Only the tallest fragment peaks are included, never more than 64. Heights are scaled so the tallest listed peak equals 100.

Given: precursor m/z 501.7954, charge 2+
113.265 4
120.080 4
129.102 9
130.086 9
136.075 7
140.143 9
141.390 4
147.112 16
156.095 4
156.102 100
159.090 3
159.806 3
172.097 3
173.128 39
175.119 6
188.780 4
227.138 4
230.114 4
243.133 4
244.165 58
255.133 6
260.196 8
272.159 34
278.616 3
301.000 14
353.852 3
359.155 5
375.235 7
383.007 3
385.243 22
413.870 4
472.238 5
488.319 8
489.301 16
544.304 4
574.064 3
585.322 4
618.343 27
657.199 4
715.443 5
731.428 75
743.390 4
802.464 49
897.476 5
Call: K[Lactyl]ALETQIK, 75%; alternatively something unlisted, 25%
Measured neutral mass: 1001.576 Da
Ion assignments:
y1-H2O: 129.102
y1-NH3: 130.086
y1: 147.112
a1: 173.128
internal-TQ: 230.114
internal-LE: 243.133
a2: 244.165
b2-NH3: 255.133
y2: 260.196
b2: 272.159
internal-ETQ: 359.155
b3: 385.243
internal-LETQ: 472.238
y4: 489.301
y5: 618.343
y6: 731.428
b6: 743.390
y7: 802.464

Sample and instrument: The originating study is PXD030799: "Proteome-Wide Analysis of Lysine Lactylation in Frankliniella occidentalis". Species sampled: Frankliniella sp. BIOUG14947-G11. Conditions of this sample: material: whole insect; extract: anti-lactyllysine immunoaffinity enrichment. Proteins were proteolysed with trypsin. Recorded with HCD fragmentation (instrument: Q Exactive HF).